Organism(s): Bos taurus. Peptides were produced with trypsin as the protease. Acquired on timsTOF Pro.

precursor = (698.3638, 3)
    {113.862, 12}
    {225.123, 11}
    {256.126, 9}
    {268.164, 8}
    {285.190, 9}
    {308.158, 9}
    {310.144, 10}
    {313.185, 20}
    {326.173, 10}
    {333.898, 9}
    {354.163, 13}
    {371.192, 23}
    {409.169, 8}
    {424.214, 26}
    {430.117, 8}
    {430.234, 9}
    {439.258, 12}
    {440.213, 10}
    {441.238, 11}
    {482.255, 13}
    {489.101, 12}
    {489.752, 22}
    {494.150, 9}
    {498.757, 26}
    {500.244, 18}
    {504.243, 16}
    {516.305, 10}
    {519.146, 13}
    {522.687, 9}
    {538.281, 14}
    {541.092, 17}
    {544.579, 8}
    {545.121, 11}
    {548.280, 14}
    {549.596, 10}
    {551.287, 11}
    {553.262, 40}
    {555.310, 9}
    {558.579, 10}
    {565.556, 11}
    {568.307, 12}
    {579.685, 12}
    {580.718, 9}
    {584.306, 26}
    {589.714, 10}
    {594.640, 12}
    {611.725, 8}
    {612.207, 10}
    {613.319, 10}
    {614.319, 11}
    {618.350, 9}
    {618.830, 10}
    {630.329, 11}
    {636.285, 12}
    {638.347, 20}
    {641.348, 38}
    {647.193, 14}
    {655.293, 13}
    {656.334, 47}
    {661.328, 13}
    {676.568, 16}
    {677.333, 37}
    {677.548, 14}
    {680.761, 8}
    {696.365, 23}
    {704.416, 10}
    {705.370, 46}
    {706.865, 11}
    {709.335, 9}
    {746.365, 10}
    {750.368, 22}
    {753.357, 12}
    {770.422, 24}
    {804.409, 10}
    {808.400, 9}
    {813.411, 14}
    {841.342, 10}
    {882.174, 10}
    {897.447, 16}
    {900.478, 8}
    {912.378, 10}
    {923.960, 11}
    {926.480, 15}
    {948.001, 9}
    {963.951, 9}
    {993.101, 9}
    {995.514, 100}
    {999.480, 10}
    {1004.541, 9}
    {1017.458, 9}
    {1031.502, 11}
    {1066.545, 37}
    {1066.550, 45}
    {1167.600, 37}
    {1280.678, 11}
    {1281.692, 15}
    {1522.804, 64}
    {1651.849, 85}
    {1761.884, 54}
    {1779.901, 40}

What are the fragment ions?
656.334	y_6
995.514	y_9 +PEL
1066.550	y_10 +A
1167.600	y_11 +T
584.306	y_11++
1280.678	y_12 +L
705.370	y_13++ +E
1522.804	y_14 +L
1651.849	y_15 +E
1779.901	y_16 +Q
926.480	b_8
430.234	y_4-H2O
489.752	y_9-NH3++
696.365	y_13-H2O++
1761.884	y_16-H2O
424.214	b_4-H2O
553.262	b_5-H2O
313.185	ALQ internal
371.192	LQE internal
548.280	PELHA internal
1281.692	y_12 13C

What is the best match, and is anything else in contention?
EALQELELTAPELHAEATK (high)